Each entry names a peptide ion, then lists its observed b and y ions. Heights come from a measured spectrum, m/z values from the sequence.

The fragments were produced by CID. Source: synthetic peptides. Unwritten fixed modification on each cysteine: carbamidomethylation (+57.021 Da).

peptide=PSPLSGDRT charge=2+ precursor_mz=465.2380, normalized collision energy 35
185.092 16 b(2)+
276.167 3 y(2)+
373.196 100 y(7)++
391.194 2 y(3)+
395.229 4 b(4)+
405.709 3 b(8)++
416.712 10 y(8)++
448.215 10 y(4)+
482.261 2 b(5)+
535.247 22 y(5)+
648.331 4 y(6)+
654.309 2 b(7)+
745.384 54 y(7)+
832.416 4 y(8)+

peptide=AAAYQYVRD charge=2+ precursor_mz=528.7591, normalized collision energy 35
214.119 17 b(3)+
290.146 58 y(2)+
340.672 5 y(5)++
377.182 23 b(4)+
389.214 32 y(3)+
422.203 19 y(6)++
457.722 51 y(7)++
462.240 100 b(8)++
493.241 13 y(8)++
505.241 51 b(5)+
552.278 82 y(4)+
668.304 18 b(6)+
680.336 80 y(5)+
767.372 41 b(7)+
843.400 44 y(6)+
914.437 38 y(7)+
923.473 2 b(8)+

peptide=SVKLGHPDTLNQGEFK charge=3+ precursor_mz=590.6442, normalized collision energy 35
187.108 2 b(2)+
294.181 12 y(2)+
311.687 2 b(6)++
417.727 10 b(8)++
418.219 8 y(7)++
423.224 1 y(3)+
428.287 5 b(4)+
468.251 3 b(9)++
480.245 6 y(4)+
485.308 2 b(5)+
524.793 4 b(10)++
574.783 51 y(10)++
581.814 3 b(11)++
608.304 3 y(5)+
622.367 52 b(6)+
643.312 5 y(11)++
645.844 8 b(12)++
671.823 8 y(12)++
674.354 2 b(13)++
719.420 6 b(7)+
722.347 15 y(6)+
728.365 41 y(13)++
738.876 29 b(14)++
792.412 100 y(14)++
812.410 6 b(15)++
835.431 6 y(7)+
936.479 16 y(8)+
1051.505 4 y(9)+
1148.558 10 y(10)+
1290.680 1 b(12)+